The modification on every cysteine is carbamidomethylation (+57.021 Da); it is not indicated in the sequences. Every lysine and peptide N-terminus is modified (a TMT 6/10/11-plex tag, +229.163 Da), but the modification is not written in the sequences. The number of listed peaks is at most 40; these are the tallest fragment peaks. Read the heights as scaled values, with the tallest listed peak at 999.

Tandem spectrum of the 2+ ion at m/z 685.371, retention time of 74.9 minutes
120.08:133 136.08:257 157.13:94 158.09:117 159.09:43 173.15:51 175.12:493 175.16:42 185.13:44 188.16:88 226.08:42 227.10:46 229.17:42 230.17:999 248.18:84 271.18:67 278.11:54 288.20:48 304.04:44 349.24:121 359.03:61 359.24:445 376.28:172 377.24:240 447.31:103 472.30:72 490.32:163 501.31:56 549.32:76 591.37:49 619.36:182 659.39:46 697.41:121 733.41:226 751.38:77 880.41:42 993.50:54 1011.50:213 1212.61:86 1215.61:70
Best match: FLENYDAIR
Confidence in the match: 99%
Modified residues: only the fixed ones; Chemical formula: C60[13C]4H97N14[15N]O18; Theoretical neutral mass: 1368.7241 Da; Bond coverage: 7 of 8; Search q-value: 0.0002; Taxon: Mus musculus
Matched peaks: 175.12 -> y1, 288.20 -> y2, 359.24 -> y3, 751.38 -> y6, 880.41 -> y7, 993.50 -> y8, 377.24 -> b1, 490.32 -> b2, 619.36 -> b3, 733.41 -> b4, 1011.50 -> b6, 158.09 -> y1-NH3, 271.18 -> y2-NH3, 349.24 -> a1, 591.37 -> a3, 157.13 -> internal-AI-CO, 185.13 -> internal-AI, 278.11 -> internal-NY, 120.08 -> immonium F, 136.08 -> immonium Y, 230.17 -> intact tag

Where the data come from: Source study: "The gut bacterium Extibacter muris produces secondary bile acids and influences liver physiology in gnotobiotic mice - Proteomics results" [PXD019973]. The sample is from Mus musculus. Conditions of this sample: material: liver. Peptides were produced with trypsin as the protease. The instrument used was Q Exactive HF.